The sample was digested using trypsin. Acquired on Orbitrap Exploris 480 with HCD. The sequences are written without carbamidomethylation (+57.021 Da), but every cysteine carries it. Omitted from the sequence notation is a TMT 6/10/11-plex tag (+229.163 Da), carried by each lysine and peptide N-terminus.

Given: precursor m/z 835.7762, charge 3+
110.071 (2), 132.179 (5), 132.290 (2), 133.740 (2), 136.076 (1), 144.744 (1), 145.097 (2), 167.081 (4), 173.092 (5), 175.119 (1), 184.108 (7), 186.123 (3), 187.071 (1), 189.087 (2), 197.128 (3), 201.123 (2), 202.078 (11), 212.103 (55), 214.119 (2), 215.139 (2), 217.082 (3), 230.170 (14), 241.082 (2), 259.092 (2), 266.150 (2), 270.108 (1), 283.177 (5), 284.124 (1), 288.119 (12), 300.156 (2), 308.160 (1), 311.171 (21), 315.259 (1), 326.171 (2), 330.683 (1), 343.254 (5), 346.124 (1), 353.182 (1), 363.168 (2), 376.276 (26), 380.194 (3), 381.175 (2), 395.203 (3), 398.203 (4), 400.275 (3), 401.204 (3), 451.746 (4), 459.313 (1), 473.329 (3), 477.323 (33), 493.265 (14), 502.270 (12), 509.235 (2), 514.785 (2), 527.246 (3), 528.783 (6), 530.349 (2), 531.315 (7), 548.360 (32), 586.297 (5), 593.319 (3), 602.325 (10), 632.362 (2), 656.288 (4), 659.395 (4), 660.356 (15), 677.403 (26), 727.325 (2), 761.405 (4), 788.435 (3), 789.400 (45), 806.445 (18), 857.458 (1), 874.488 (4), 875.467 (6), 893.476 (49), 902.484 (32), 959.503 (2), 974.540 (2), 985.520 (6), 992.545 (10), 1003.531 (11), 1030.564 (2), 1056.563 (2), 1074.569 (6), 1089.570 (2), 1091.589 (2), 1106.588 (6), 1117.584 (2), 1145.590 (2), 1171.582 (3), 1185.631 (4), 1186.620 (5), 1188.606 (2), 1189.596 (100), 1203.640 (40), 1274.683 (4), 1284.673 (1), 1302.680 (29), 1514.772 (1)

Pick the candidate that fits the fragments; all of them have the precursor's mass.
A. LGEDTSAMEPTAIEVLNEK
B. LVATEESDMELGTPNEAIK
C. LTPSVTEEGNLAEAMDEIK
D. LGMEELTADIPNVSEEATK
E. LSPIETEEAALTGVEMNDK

D, namely LGMEELTADIPNVSEEATK.

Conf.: 99%
Annotated peaks:
m/z 1189.596: b9
m/z 212.103: int PN
m/z 893.476: y6
m/z 789.400: b5
m/z 1203.640: y9
m/z 477.323: y2
m/z 548.360: y3
m/z 902.484: b6
m/z 1302.680: b10
m/z 376.276: y1
m/z 677.403: y4
m/z 311.171: int PNV
m/z 806.445: y5
m/z 660.356: b4
m/z 230.170: cleaved tag
m/z 288.119: int TAD
m/z 1003.531: b7
m/z 992.545: y7
m/z 602.325: y9++
m/z 531.315: b3
m/z 184.108: int PN-CO
m/z 985.520: b7-H2O
m/z 875.467: y6-H2O
m/z 1074.569: b8
m/z 1106.588: y8
m/z 173.092: int TA
m/z 1186.620: y9-NH3
m/z 343.254: b1
m/z 659.395: y4-H2O
m/z 398.203: int PNVS
m/z 874.488: a6
m/z 1274.683: a10
m/z 761.405: a5
m/z 656.288: int PNVSEE
m/z 1185.631: y9-H2O
m/z 788.435: y5-H2O
m/z 401.204: int LTAD
m/z 186.123: int NV-CO
m/z 217.082: int SE
m/z 197.128: int LT-H2O
m/z 400.275: b2
m/z 527.246: int PNVSE
m/z 593.319: y9-H2O++
m/z 1171.582: b9-H2O
m/z 300.156: int ADI
m/z 1056.563: b8-H2O
m/z 145.097: int TA-CO
m/z 632.362: a4
m/z 215.139: int LT
m/z 259.092: int EE
m/z 241.082: int EE-H2O
m/z 326.171: int DIP
m/z 530.349: y3-H2O
m/z 974.540: y7-H2O
m/z 214.119: int NV
m/z 1089.570: y8-NH3
m/z 189.087: int SE-CO
m/z 346.124: int SEE
m/z 270.108: int TAD-H2O
m/z 459.313: y2-H2O
m/z 315.259: a1
m/z 1284.673: b10-H2O
m/z 187.071: int AD